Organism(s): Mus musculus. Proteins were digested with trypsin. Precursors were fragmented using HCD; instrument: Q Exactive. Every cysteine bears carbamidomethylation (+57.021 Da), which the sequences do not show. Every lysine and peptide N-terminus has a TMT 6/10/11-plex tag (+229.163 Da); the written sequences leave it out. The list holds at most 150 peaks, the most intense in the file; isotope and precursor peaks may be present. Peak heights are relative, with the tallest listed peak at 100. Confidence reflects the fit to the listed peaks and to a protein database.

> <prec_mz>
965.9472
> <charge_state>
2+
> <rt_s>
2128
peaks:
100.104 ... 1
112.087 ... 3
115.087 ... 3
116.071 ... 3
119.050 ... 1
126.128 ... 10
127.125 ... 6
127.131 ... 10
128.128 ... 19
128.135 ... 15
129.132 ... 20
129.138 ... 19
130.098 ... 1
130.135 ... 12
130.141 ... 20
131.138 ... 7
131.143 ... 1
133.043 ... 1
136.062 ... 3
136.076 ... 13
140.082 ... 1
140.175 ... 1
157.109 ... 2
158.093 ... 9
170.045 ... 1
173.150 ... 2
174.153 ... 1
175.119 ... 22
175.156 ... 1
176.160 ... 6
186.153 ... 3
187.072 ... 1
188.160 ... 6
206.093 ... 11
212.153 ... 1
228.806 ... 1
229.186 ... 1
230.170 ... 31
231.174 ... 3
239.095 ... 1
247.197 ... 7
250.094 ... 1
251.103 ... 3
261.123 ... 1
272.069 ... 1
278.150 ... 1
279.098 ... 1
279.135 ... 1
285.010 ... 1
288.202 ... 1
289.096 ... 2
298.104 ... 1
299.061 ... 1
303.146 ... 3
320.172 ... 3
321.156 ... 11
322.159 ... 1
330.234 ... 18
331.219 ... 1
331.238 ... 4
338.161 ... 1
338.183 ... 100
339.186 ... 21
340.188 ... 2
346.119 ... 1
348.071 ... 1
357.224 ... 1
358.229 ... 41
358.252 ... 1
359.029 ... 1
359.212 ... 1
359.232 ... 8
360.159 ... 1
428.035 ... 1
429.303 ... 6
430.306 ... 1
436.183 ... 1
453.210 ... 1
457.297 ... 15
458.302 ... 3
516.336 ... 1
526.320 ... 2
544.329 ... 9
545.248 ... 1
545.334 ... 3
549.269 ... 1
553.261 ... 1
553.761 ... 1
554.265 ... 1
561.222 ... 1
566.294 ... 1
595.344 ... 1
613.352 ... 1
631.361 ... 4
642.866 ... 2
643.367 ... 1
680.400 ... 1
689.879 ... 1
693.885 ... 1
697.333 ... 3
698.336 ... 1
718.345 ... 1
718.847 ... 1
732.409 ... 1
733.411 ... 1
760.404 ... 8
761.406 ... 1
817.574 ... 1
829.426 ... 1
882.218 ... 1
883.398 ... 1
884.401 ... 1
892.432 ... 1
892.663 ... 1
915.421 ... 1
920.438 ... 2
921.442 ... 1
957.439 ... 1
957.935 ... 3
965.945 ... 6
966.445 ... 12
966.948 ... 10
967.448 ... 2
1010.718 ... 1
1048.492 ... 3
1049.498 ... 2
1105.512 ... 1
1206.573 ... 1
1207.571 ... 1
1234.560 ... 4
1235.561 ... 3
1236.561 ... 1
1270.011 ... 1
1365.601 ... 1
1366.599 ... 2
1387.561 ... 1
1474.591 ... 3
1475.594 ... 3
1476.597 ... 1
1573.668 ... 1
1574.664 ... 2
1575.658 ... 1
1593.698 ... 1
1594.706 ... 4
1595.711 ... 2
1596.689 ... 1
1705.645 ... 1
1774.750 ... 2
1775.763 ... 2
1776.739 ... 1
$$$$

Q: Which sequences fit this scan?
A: QVSSECQGEMLDYR
Chance of being right: 99%

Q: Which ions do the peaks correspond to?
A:
338.18: y2
358.23: b1
230.17: intact tag
175.12: y1
339.19: y2 13C
130.14: tag reporter
129.13: tag reporter
128.13: tag reporter
129.14: tag reporter
330.23: a1
457.30: b2
128.14: tag reporter
136.08: imm Y
966.45: precursor(2+) 13C
130.14: tag reporter
321.16: y2-NH3
966.95: precursor(2+) 13C2
127.13: tag reporter
126.13: tag reporter
544.33: b3
158.09: y1-NH3
760.40: b5
131.14: tag reporter
965.95: precursor(2+)
429.30: a2
127.13: tag reporter
631.36: b4
331.24: a1 13C
1234.56: b9
697.33: y5
251.10: DY-CO internal
545.33: b3 13C
1235.56: b9 13C
231.17: intact tag 13C
112.09: imm R-NH3
320.17: y2-H2O
458.30: b2 13C
1475.59: y12 13C
1474.59: y12
1048.49: b7
920.44: b6
289.10: CQ internal
340.19: y2 13C2
526.32: b3-H2O
967.45: precursor(2+) 13C3
1049.50: b7 13C
157.11: y1-H2O
761.41: b5 13C
453.21: y3
921.44: b6 13C
1105.51: b8
732.41: a5
1573.67: y13
430.31: a2 13C
187.07: GE internal
613.35: b4-H2O
733.41: a5 13C
322.16: y2-NH3 13C
360.16: MLD internal
957.44: precursor-NH3(2+)
1236.56: b9 13C2
698.34: y5 13C
883.40: y7
436.18: y3-NH3
1476.60: y12 13C2
1593.70: b12
884.40: y7 13C
1365.60: b10
1387.56: y11
566.29: y4
549.27: y4-NH3
516.34: a3
133.04: imm C(cam)
346.12: CQG internal
279.10: DY internal
131.14: tag reporter